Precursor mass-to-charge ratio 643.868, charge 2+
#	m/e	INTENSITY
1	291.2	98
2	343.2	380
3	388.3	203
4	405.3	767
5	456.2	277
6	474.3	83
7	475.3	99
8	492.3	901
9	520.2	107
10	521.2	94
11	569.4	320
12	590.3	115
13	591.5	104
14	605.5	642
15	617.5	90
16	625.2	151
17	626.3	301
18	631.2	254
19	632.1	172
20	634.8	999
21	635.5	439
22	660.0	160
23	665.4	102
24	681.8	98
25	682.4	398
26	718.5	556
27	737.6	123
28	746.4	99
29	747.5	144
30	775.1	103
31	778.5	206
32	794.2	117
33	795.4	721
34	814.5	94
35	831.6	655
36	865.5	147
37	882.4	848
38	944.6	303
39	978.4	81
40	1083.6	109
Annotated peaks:
- 291.2: y3 +SGK
- 405.3: y4 +N
- 492.3: y5 +S
- 605.5: y6 +I
- 718.5: y7 +L
- 831.6: y8 +L
- 944.6: y9 +L
- 343.2: b3 +NDL
- 456.2: b4 +L
- 569.4: b5 +L
- 682.4: b6 +L
- 795.4: b7 +I
- 882.4: b8 +S
- 1083.6: b10 +NS
- 388.3: y4-NH3
- 474.3: y5-H2O
- 475.3: y5-NH3
- 814.5: y8-NH3
- 665.4: b6-NH3
- 778.5: b7-NH3
- 865.5: b8-NH3
- 634.8: prec-H2O 2+
Best hit: NDLLLLISNSGK (confidence 0.99)
Molecular formula: C56H99N15O19
Intensity explained: 76%
Bond coverage: 8 of 11
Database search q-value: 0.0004
Protein: Putative sugar isomerase SIS-domain protein (kdsD, A0A0P0FKS7)
Residues: 88-99
Organism: Bacteroides thetaiotaomicron
Neutral mass: 1285.721 Da
Order not shown by the fragments: N1-L3, G11-K12

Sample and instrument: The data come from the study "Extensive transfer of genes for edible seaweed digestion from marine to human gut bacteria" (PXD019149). Organism(s): Bacteroides thetaiotaomicron. Conditions of this sample: strain: 3731. Proteolytic enzyme: trypsin. Note that the data were acquired on LTQ Orbitrap Classic with CID fragmentation. Fragment masses are of low resolution, good to about 0.5 m/z.